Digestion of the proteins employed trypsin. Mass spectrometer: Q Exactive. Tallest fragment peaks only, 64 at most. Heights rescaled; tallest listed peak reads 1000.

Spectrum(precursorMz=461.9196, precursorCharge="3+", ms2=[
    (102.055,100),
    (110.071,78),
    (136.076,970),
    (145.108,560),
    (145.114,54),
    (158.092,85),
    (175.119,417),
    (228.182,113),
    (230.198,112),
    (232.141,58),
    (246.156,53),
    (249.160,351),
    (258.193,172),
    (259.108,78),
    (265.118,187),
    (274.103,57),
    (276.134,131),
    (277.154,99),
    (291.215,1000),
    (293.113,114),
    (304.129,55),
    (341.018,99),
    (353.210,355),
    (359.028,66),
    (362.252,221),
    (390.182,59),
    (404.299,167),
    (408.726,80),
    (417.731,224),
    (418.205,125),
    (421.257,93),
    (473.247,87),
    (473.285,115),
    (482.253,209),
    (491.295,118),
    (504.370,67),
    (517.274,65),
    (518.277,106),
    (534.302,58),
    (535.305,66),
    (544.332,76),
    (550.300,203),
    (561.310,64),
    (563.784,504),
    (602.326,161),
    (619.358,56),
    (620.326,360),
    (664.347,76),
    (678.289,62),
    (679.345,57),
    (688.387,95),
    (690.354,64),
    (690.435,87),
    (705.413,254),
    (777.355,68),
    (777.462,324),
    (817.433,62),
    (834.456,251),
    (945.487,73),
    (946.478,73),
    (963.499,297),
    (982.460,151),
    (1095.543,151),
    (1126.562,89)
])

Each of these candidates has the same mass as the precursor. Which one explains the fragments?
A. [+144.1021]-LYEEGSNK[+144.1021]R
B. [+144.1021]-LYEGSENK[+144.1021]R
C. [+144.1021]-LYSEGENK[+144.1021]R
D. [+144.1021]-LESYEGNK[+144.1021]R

The peptide is [+144.1021]-LYEEGSNK[+144.1021]R (A).

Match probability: 99%
Fragment matches: 175.119: y1 +R | 705.413: y5 | 353.210: y5++ | 834.456: y6 +E | 417.731: y6++ | 963.499: y7 +E | 482.253: y7++ | 1126.562: y8 +Y | 563.784: y8++ | 258.193: b1 +[+144.1021]-L | 421.257: b2 +Y | 550.300: b3 +E | 679.345: b4 +E | 158.092: y1-NH3 | 544.332: y3-NH3 | 688.387: y5-NH3 | 817.433: y6-NH3 | 408.726: y6-H2O++ | 945.487: y7-H2O | 946.478: y7-NH3 | 473.247: y7-H2O++ | 230.198: a1 | 265.118: int. YE-CO | 274.103: int. EGS | 293.113: int. YE | 102.055: imm E | 136.076: imm Y | 145.108: intact tag